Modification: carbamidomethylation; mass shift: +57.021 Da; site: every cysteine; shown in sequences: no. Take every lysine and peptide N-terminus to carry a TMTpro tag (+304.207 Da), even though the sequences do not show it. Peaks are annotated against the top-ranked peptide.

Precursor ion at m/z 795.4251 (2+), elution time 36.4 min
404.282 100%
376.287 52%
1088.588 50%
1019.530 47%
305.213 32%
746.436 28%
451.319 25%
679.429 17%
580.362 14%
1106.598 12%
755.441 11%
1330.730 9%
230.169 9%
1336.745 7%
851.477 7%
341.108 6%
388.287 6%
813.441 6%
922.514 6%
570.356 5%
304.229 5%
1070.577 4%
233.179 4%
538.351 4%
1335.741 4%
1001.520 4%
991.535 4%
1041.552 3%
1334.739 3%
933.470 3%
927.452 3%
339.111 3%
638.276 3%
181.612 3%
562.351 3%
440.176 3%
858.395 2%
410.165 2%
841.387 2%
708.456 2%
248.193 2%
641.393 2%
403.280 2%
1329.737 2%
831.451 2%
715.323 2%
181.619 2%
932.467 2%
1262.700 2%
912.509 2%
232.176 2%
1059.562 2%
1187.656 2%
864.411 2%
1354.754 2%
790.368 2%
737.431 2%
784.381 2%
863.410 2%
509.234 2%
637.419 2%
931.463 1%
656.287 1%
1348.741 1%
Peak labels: 451.319 = y(1)+, 580.362 = y(2)+, 679.429 = y(3)+, 851.477 = y(5)+, 922.514 = y(6)+, 404.282 = b(1)+, 562.351 = y(2)-H2O+, 991.535 = y(7)-H3PO4+, 1088.588 = y(8)-H3PO4+, 570.356 = b(3)-H3PO4+, 641.393 = b(4)-H3PO4+, 813.441 = b(6)-H3PO4+, 912.509 = b(7)-H3PO4+, 1041.552 = b(8)-H3PO4+, 376.287 = a(1)+, 746.436 = parent-H3PO4++, 305.213 = whole tag
Call: VPS(+79.97)AGDVEK - confident, 99%
Chemical formula: C54[13C]14H115N12[15N]4O24P; Calculated monoisotopic mass: 1588.8359 Da; Protein match: Mitochondrial import receptor subunit TOM34 (TOMM34, Q15785); Precursor neutral mass: 1588.836 Da

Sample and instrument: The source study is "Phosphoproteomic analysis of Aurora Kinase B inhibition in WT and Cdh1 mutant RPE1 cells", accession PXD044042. The sample comes from Homo sapiens. Proteolysis: trypsin. The fragmentation method was HCD, and the measurements were made on Orbitrap Eclipse.